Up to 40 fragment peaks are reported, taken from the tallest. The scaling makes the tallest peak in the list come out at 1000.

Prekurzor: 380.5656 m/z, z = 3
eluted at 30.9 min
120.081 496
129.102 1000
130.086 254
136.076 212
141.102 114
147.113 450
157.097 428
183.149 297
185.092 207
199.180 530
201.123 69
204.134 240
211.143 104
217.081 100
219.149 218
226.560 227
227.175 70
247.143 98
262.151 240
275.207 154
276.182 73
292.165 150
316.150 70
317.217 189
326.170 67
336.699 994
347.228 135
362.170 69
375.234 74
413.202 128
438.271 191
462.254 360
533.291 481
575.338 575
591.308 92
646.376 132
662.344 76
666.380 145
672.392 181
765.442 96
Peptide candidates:
  KVFVDLYKK 0.99
Error: -0.1 ppm | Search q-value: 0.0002 | From protein: Valine--tRNA ligase (valS, A0ABX5QU96) | Protein positions: 154-162 | Organism: Fervidobacterium changbaicum | Observed mass: 1138.675 Da
Fragment annotation: y1-H2O (129.102) | Imm-F (120.081) | y1 (147.113) | y1-NH3 (130.086) | Imm-Y (136.076) | y3 (438.271) | y2 (275.207) | y5 (666.380) | b2-NH3 (211.143) | y6 (765.442) | b3 (375.234) | y4 2+ (276.182) | FVD internal (362.170)

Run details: The sample derives from Fervidobacterium changbaicum. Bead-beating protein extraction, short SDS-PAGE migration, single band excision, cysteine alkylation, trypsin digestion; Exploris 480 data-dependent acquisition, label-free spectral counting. Experimental condition: strain: CBS-1; genome: CP026721. Protease: trypsin. Acquisition was done on Orbitrap Exploris 480.